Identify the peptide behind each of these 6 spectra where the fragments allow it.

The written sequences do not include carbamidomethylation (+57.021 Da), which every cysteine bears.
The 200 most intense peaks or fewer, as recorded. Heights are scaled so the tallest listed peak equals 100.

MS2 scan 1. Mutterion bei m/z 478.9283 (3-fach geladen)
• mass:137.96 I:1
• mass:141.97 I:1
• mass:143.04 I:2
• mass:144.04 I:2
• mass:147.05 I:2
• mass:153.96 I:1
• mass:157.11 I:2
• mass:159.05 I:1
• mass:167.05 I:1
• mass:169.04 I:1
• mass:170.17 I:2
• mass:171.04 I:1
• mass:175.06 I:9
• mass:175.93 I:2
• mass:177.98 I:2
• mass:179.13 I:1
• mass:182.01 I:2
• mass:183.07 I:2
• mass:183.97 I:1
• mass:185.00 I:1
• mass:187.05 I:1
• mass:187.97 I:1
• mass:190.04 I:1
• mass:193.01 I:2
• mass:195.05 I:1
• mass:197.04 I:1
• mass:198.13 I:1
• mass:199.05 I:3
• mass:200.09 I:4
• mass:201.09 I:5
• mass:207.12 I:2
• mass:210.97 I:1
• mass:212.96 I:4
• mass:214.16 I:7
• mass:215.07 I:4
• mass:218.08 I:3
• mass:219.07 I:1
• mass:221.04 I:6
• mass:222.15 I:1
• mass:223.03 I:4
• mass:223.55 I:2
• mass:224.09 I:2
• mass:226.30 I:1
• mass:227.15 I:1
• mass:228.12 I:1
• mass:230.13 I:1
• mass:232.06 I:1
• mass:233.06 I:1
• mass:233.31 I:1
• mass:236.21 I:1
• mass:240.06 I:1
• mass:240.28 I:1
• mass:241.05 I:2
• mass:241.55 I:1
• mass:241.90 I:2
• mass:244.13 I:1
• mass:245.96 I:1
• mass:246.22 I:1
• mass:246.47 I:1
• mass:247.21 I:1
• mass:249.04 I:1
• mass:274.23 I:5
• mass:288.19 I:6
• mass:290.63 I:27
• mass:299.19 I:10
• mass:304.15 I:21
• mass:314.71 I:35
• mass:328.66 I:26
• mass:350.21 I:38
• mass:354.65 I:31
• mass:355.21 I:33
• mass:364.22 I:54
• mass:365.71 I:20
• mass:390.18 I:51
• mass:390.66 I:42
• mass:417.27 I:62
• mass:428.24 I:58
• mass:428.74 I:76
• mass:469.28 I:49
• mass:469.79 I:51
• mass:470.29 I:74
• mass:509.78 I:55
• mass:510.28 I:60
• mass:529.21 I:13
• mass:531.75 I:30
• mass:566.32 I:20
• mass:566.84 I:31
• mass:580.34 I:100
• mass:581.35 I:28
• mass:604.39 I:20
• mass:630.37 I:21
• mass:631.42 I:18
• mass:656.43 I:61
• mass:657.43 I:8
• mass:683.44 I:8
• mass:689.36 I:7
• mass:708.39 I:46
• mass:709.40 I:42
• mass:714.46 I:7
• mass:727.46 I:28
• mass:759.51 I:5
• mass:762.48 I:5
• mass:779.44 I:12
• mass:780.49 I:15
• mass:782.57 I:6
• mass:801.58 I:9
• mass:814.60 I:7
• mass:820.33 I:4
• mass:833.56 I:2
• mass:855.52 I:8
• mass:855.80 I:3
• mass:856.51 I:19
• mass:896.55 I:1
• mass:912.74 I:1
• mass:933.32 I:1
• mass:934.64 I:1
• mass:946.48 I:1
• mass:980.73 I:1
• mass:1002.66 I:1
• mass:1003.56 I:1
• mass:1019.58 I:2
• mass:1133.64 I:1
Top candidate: LRAESVAQYLER 99%
Mods: none | Precursor error: +0.3 ppm | Residues the ladder does not order: L1-E4, S5-V6
Peak labels:
y1 175.06
y4²⁺ 290.63
y2 304.15
b6²⁺ 328.66
b7²⁺ 364.22
y6²⁺ 390.18
y3 417.27
b8²⁺ 428.24
b4 470.29
b9²⁺ 509.78
b10²⁺ 566.32
y4 580.34
y4 13C 581.35
b6 656.43
b6 13C 657.43
y5 708.39
b7 727.46
y6 779.44
b8 855.52

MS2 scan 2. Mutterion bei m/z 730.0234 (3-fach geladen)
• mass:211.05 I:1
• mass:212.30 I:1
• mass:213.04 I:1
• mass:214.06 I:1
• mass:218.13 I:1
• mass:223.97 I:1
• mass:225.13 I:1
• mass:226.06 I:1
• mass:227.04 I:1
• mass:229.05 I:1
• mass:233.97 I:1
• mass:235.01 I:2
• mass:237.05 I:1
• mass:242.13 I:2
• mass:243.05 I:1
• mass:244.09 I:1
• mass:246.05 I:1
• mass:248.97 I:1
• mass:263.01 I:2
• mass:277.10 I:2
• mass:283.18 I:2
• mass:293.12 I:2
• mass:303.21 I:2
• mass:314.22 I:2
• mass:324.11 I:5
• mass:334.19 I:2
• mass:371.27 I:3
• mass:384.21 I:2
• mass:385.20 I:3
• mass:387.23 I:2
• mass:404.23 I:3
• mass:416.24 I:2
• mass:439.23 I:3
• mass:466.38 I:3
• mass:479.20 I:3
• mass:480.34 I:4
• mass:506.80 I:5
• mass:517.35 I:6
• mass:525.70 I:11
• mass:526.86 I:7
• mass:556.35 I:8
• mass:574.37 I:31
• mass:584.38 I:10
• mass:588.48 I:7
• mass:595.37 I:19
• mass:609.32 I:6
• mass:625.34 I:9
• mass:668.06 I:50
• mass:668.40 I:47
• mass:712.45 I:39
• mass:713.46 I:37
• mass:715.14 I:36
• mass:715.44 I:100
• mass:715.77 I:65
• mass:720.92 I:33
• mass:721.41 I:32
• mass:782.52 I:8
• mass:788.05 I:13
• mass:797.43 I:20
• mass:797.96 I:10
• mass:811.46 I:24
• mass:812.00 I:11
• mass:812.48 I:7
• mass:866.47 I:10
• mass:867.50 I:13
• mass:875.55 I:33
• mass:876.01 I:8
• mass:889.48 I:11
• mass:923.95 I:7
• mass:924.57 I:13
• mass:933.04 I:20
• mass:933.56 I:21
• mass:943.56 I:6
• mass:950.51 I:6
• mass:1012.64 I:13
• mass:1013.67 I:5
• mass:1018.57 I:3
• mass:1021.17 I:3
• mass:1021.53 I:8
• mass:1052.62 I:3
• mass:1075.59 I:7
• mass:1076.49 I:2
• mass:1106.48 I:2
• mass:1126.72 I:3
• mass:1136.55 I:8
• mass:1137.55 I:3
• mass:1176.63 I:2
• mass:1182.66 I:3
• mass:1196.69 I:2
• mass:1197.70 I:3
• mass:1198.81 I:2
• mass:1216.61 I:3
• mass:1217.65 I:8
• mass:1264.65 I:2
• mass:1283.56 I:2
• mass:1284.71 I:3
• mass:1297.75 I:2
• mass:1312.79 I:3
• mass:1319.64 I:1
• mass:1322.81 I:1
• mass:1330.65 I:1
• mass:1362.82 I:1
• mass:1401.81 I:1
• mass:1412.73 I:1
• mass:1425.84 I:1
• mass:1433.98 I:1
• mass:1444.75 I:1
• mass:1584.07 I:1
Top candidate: DAHDQIAAQADKLTDYERK 99%
Mods: none | Precursor error: -3.3 ppm | Source protein: Phage shock protein A (BAE27_15625, A0A1E7YIJ3) | Position in protein: 106-124 | Residues the ladder does not order: D1-A2, Q5-Q9, A10-D11, T14-D15, Y16-E17, R18-K19
Peak labels:
y2 303.21
b3 324.11
b4 439.23
y9²⁺ or y15³⁺ 584.38
y4 595.37
y17³⁺ 668.06
b15²⁺ 797.43
y6 811.46
y15-H2O²⁺ 866.47
y15²⁺ 875.55
y7 924.57
y16²⁺ 933.04
b17²⁺ 943.56
b9 950.51
b18-H2O²⁺ 1012.64
y8 1052.62
b11 1136.55
b11 13C 1137.55
b12 1264.65

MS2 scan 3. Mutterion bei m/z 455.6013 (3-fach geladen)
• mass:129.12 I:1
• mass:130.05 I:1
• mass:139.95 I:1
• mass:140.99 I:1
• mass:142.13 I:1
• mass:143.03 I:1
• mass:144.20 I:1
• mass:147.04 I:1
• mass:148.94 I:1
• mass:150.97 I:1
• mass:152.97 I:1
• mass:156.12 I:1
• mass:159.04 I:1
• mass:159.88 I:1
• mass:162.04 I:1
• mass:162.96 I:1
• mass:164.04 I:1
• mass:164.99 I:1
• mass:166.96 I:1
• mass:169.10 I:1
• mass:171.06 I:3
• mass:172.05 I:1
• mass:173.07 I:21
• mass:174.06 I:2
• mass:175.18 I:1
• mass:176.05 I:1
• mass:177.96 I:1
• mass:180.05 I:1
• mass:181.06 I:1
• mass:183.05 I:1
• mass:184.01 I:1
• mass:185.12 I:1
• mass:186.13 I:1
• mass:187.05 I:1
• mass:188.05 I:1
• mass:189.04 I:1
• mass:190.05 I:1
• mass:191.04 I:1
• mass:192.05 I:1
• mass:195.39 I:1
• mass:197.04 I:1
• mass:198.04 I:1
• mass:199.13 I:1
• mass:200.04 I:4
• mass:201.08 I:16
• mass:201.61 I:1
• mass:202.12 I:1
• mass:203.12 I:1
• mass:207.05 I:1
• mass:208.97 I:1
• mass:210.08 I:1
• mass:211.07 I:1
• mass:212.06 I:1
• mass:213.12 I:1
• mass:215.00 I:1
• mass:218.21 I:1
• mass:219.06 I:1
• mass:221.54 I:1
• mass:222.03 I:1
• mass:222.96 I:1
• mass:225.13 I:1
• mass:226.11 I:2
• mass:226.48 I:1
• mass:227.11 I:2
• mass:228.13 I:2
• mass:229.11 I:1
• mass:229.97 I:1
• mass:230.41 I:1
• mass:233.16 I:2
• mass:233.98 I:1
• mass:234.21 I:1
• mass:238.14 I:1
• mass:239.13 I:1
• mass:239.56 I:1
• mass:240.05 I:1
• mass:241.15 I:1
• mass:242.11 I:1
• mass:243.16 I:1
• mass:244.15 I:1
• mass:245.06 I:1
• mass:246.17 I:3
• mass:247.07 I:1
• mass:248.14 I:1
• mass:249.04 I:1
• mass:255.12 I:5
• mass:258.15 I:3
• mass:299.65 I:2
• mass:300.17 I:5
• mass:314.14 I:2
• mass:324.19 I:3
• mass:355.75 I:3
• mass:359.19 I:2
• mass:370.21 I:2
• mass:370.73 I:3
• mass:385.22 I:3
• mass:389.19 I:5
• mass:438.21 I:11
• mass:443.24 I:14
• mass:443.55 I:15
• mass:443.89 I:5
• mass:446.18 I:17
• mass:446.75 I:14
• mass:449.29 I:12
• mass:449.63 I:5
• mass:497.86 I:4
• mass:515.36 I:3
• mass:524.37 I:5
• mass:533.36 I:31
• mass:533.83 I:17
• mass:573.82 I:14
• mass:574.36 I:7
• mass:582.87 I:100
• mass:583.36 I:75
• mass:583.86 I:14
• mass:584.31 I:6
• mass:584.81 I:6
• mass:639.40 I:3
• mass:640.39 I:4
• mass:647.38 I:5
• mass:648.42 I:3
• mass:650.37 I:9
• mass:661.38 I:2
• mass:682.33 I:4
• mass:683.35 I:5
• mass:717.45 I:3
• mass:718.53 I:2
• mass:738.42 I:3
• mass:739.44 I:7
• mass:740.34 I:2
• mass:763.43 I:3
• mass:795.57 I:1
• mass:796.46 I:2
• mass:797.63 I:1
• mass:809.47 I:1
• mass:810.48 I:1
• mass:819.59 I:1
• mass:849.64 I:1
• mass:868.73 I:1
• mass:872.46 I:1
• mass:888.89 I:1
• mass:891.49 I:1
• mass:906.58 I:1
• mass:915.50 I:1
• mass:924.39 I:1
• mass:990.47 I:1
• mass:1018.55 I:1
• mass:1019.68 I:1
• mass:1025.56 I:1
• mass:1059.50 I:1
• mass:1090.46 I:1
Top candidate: SLVAEHTPALAKK 99%
Mods: none | Precursor error: -0.2 ppm | Source protein: Triosephosphate isomerase (tpiA, A0A1E7YRF3) | Position in protein: 195-207 | Residues the ladder does not order: E5-T7, P8-K13
Peak labels:
a2 173.07
b2 201.08
y2-NH3 258.15
b3 300.17
y6²⁺ 314.14
y9²⁺ 497.86
y10²⁺ 533.36
y11-H2O²⁺ 573.82
y11²⁺ 582.87
y12²⁺ 639.40
b7 738.42

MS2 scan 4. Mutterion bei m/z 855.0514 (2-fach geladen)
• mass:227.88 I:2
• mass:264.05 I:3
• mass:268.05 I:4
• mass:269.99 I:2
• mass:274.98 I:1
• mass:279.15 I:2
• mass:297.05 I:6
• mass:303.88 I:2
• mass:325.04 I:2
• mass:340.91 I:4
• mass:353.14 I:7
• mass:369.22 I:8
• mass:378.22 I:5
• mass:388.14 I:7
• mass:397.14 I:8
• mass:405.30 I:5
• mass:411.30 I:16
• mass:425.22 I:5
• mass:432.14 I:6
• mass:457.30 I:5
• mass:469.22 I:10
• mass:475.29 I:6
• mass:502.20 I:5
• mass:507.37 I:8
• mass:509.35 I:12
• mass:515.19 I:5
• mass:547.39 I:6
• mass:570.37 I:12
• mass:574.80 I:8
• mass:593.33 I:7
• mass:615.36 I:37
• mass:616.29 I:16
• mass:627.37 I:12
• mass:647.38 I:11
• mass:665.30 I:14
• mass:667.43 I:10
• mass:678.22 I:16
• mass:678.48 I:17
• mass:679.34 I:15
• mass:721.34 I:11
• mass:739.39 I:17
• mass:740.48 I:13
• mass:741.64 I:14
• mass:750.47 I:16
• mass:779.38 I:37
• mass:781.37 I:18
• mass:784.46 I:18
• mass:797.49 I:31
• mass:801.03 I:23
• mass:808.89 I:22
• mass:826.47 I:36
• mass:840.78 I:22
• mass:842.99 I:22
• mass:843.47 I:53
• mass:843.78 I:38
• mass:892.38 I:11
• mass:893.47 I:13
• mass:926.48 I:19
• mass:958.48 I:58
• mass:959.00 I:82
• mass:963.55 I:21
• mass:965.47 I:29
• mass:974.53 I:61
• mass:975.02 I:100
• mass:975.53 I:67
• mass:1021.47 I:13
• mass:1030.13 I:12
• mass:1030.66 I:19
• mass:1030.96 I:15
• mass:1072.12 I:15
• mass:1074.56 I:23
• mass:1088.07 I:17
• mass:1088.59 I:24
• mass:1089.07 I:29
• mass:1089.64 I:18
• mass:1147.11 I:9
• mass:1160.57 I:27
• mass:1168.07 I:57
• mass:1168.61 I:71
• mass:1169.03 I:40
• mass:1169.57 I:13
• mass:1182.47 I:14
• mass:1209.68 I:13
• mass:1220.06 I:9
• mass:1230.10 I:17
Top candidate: unidentified

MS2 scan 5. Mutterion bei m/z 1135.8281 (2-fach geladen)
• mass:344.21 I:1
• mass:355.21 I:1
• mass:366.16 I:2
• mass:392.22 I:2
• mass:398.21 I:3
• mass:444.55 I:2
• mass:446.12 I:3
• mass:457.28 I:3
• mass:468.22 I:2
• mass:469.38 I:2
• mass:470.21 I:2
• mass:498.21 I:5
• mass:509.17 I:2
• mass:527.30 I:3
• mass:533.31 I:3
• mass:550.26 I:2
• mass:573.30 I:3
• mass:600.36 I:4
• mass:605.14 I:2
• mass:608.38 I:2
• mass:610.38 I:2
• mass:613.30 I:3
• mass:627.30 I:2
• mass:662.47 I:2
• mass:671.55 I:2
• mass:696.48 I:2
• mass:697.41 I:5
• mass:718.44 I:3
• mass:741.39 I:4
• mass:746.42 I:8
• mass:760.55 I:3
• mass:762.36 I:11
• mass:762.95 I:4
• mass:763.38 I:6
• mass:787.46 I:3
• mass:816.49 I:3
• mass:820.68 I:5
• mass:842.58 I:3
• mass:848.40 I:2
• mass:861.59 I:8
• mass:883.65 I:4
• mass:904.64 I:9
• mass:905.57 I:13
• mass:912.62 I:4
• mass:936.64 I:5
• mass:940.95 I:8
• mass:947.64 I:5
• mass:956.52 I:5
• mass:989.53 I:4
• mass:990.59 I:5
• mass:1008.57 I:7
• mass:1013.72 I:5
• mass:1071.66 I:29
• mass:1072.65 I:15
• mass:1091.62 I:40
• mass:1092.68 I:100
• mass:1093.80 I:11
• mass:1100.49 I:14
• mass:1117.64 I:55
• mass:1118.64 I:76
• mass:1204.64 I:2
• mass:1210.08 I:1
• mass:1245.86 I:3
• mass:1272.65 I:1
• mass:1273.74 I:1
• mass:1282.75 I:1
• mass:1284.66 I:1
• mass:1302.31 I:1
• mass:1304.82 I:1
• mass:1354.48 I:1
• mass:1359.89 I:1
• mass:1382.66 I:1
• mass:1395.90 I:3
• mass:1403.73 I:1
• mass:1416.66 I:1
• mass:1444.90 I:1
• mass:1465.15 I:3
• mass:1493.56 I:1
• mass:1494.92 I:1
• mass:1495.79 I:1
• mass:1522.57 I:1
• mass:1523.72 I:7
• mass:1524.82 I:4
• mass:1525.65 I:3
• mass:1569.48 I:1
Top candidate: unassigned

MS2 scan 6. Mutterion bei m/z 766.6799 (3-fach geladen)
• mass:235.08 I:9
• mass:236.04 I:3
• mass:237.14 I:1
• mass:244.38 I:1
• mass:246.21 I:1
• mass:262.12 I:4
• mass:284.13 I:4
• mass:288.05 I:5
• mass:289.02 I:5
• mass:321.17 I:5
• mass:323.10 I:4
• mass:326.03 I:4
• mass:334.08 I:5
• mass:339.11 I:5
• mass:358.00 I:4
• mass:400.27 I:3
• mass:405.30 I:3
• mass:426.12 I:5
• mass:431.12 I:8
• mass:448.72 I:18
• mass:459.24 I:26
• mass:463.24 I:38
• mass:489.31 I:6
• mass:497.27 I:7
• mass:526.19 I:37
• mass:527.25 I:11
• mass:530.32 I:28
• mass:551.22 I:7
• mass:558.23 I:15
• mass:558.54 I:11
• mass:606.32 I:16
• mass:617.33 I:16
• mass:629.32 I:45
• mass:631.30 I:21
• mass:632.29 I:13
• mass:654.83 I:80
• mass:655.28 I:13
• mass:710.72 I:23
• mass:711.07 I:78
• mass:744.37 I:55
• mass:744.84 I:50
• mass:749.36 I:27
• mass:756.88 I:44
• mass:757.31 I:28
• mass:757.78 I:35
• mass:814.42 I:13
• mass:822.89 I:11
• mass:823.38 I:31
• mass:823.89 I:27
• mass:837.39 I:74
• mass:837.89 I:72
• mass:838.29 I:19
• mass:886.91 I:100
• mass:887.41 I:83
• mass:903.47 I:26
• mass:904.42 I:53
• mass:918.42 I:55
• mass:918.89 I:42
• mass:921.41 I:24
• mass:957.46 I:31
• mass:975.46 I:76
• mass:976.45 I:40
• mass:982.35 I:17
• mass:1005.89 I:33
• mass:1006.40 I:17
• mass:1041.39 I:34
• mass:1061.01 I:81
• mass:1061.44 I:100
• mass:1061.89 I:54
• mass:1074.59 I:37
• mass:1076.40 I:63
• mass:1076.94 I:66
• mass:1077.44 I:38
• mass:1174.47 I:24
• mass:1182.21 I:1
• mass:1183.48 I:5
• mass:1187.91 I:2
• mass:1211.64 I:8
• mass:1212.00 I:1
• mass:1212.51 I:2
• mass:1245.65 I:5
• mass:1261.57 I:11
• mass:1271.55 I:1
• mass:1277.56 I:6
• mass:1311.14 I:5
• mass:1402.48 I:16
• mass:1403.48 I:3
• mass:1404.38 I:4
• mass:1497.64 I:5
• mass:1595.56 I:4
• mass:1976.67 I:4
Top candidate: no peptide assigned

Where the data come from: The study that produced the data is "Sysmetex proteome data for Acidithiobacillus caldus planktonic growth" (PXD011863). This one is from Acidithiobacillus caldus. Part of a biomining project studying planktonic and mineral-attached (biofilm) cells of acidophilic bacteria during chalcopyrite bioleaching, alone or in combinations and inoculation orders. This dataset holds proteomes of planktonic Acidithiobacillus caldus cells. Proteolysis: trypsin. Recorded on LTQ Orbitrap Elite. Fragments were measured at unit resolution, so match them within 0.5 m/z.